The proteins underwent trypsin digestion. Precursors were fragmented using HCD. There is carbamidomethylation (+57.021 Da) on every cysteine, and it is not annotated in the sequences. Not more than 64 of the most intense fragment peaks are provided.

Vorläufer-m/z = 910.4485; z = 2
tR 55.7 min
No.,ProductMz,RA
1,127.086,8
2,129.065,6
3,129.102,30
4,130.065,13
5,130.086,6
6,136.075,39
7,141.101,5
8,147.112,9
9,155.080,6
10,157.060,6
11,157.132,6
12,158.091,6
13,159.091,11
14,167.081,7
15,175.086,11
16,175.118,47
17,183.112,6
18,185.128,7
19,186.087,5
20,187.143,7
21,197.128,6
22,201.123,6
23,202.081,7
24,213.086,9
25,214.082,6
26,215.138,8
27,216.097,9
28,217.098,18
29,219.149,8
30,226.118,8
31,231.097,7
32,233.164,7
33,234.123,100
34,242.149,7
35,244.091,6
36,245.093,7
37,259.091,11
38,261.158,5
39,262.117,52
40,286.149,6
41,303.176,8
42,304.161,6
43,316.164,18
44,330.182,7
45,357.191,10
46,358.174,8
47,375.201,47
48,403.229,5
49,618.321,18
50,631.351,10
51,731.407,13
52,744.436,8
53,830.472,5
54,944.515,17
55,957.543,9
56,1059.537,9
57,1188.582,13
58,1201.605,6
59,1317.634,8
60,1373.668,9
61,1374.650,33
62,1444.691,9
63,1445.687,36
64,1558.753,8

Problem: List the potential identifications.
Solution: NFLAGEEDNVISQVER (confidence 0.99)

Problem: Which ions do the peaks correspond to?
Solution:
129.065	int AG
157.132	int LA-CO
158.091	y1-NH3
175.118	y1
183.112	int IS-H2O
185.128	int LA
201.123	int IS
216.097	int SQ
231.097	int EE-CO
233.164	int FL-CO
234.123	a2
242.149	int LAG
245.093	b2-NH3
259.091	int EE
261.158	int FL
262.117	b2
286.149	y2-H2O
304.161	y2
357.191	b3-H2O
358.174	b3-NH3
375.201	b3
403.229	y3
618.321	y5
731.407	y6
830.472	y7
944.515	y8
1059.537	y9
1188.582	y10
1317.634	y11
1374.650	y12
1445.687	y13
1558.753	y14

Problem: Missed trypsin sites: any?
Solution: No missed sites.

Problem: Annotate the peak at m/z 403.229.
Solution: Peak m/z 403.229 -> y3: the last 3 residues (VER), charge 1+.

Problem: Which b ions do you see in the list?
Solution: b2 and b3.

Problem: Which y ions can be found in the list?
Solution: y1, y2, y3, y5, y6, y7, y8, y9, y10, y11, y12, y13 and y14.